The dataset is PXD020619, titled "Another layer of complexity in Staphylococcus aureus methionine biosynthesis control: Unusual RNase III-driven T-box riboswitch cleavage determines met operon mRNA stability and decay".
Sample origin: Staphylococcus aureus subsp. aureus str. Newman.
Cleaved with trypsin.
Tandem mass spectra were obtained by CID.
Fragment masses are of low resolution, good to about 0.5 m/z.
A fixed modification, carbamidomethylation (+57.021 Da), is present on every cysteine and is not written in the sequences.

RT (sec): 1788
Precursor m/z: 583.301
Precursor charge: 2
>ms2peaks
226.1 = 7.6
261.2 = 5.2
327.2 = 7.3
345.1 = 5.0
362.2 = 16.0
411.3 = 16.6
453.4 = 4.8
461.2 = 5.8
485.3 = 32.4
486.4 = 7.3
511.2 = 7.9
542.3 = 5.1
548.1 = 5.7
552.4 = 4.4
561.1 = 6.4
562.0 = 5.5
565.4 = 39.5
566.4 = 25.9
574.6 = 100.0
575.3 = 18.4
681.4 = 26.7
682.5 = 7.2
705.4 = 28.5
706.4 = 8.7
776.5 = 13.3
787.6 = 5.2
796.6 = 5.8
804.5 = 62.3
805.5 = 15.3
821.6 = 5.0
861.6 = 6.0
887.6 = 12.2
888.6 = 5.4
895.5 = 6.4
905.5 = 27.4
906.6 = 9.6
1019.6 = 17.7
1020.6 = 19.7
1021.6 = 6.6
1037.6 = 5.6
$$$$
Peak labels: 261.2: y2 +NK | 362.2: y3 +T | 461.2: y4 +V | 681.4: y6 +GY | 895.5: y8 +VD | 485.3: b4 | 542.3: b5 +G | 705.4: b6 +Y | 804.5: b7 +V | 905.5: b8 +T | 1019.6: b9 +N | 345.1: y3-17 | 887.6: b8-18 | 776.5: a7 | 574.6: prec-18^2 | 486.4: b4 iso1 | 682.5: y6 iso1 | 706.4: b6 iso1 | 805.5: b7 iso1 | 906.6: b8 iso1
Shortlist: {"NRVDGYVTNK": "very high, 99%"}
Theoretical neutral mass: 1164.5887 Da | Explained intensity: 66% | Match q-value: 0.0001 | From protein: Aminopeptidase PepS (pepS, A0A0H3K9D2) | Taxon: Staphylococcus aureus | Measured neutral mass: 1164.587 Da